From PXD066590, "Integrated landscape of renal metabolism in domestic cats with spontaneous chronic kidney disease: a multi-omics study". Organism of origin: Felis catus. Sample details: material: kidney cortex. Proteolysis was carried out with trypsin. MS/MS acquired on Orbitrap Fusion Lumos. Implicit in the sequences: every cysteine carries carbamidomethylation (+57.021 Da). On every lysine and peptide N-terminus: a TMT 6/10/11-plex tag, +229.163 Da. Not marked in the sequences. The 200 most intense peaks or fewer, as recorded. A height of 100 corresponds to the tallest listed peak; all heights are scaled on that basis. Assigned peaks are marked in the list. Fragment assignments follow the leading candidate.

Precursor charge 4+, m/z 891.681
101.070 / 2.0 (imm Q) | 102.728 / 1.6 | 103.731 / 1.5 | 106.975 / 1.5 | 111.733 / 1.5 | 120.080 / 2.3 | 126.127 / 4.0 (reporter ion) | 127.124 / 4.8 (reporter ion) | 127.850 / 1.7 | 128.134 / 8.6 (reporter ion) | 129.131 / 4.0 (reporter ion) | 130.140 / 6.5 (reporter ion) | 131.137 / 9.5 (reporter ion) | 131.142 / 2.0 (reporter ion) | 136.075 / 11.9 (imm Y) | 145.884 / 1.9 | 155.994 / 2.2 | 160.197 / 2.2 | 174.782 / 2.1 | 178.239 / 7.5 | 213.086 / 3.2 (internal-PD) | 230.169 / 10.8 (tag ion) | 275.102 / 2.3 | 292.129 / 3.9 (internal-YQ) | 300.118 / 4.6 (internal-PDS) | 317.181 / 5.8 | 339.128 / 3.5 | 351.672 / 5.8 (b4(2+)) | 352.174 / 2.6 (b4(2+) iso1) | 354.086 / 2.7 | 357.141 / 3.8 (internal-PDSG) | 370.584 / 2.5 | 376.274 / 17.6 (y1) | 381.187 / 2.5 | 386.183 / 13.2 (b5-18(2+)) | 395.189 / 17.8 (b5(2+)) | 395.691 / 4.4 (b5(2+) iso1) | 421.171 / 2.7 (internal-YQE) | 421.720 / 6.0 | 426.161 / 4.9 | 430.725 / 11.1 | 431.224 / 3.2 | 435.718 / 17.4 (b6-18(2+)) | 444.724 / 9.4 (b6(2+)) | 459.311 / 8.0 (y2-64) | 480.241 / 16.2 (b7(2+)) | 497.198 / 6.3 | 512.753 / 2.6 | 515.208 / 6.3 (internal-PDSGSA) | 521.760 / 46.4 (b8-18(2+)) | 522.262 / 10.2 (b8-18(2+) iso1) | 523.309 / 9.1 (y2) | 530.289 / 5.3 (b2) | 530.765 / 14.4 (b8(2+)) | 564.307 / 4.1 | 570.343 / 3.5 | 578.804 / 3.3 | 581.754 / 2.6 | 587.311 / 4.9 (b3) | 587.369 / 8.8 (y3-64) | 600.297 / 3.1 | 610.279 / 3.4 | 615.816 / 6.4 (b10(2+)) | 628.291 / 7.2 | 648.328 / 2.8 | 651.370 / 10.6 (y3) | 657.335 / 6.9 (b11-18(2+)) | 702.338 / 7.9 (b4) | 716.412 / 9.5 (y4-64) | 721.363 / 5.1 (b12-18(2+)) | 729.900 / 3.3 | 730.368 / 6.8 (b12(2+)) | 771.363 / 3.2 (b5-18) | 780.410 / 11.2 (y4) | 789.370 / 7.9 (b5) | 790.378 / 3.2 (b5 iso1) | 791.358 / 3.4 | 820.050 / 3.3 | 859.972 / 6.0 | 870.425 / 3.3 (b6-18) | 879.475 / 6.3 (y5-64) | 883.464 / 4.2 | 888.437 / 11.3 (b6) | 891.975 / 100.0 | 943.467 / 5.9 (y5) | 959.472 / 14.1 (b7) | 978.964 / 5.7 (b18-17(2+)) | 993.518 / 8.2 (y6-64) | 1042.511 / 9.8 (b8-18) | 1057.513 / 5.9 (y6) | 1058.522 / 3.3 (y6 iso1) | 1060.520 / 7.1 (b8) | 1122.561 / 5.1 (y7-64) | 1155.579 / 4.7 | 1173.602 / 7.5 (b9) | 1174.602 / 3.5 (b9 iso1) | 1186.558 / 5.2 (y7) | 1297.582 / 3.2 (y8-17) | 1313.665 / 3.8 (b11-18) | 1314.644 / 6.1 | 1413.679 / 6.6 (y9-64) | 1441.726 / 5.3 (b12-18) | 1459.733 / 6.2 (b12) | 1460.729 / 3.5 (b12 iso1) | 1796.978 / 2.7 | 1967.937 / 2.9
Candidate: YHGDSVATLGTQPDSGSAIYQENYEQM(ox)K (near certain)
Modified residues: oxidation on M27; Elemental formula: C148[13C]8H237N37[15N]2O54S; Share of listed intensity explained: 67%; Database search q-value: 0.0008; Protein: methylcrotonoyl-CoA carboxylase (MCCC2, A0ABI8ABF5); Precursor neutral mass: 3562.695 Da; Order not shown by the fragments: Y1-H2, T11-Q12, P13-Q21